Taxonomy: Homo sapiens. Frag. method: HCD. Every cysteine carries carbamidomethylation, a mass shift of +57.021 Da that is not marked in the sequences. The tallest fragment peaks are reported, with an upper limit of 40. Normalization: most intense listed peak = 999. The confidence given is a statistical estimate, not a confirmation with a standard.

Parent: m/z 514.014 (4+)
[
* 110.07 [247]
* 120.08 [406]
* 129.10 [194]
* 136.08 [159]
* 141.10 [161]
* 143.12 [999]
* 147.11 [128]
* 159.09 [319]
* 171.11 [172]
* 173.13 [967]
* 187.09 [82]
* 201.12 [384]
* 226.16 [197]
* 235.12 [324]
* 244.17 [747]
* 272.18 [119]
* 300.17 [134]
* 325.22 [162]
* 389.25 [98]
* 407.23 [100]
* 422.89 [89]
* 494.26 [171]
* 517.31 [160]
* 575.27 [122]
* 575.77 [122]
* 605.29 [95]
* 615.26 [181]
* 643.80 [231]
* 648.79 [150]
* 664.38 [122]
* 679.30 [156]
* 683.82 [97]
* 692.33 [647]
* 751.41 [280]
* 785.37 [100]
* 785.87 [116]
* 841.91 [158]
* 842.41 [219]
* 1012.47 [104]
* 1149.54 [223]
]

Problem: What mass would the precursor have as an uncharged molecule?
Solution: 2052.027 Da, the result of (m/z minus 1.00728) times 4.

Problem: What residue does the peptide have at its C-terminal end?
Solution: K (lysine).

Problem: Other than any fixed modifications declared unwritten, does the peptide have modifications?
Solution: No, nothing to report.

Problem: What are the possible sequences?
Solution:
1. GLTVLWPHHQDFQSYPK | 99%

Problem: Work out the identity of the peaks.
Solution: imm. H (110.07), imm. F (120.08), y1-H2O (129.10), imm. Y (136.08), a2 (143.12), y1 (147.11), imm. W (159.09), b2 (171.11), internal TV-CO (173.13), internal TV (201.12), y2-H2O (226.16), internal PH (235.12), y2 (244.17), internal LW (300.17), y3 (407.23), y4 (494.26), y9++ (575.27), y9++ iso1 (575.77), y5-NH3 (605.29), internal PHHQD (615.26), y10++ (643.80), y11-NH3++ (683.82), y11++ (692.33), y12++ (785.37), y12++ iso1 (785.87), y13++ (841.91), y13++ iso1 (842.41), y8 (1012.47), y9 (1149.54)

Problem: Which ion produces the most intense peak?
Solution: The annotation at m/z 143.12 is a2, which stands for the first 2 residues (GL), charge 1+, minus CO.